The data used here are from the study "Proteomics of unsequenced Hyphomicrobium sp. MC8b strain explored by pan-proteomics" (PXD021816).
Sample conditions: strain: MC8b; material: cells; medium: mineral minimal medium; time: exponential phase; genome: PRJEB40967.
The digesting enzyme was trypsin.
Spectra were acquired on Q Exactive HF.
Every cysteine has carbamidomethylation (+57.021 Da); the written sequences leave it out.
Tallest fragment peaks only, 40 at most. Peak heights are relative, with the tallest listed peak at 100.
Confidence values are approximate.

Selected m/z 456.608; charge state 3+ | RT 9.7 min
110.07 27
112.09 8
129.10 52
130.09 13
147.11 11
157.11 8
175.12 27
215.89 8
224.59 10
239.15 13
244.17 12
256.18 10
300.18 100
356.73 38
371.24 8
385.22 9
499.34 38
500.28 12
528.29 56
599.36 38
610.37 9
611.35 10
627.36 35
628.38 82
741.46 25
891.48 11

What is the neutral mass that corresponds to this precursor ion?
That works out to 1366.802 Da: (m/z − 1.00728) × 3.

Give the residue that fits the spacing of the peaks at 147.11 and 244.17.
Observed difference: 97.06. Matching residue: proline (P). Residue mass: 97.05.

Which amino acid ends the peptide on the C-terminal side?
K (lysine).

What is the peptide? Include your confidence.
GKRGEVIEVRPK
Assignment confidence: 99%

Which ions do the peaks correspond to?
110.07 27 ?
112.09 8 imm(R-NH3)
129.10 52 y1-H2O
130.09 13 y1-NH3
147.11 11 y1
157.11 8 ?
175.12 27 ?
215.89 8 ?
224.59 10 ?
239.15 13 ?
244.17 12 y2
256.18 10 internal VR
300.18 100 ?
356.73 38 ?
371.24 8 ?
385.22 9 internal EVR
499.34 38 y4
500.28 12 ?
528.29 56 b5
599.36 38 a6
610.37 9 y5-H2O
611.35 10 b11++
627.36 35 b6
628.38 82 y5
741.46 25 y6
891.48 11 ?

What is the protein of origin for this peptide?
Large ribosomal subunit protein uL24 (rplX, N0B5A9, Hyphomicrobium denitrificans), residues 21 to 32.

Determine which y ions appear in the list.
y1, y2, y4, y5 and y6.

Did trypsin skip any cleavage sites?
No cut occurred after K2 and R3, so the count is 2.

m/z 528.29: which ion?
Peak at m/z 528.29, assigned b5: the first 5 residues (GKRGE), charge 1+.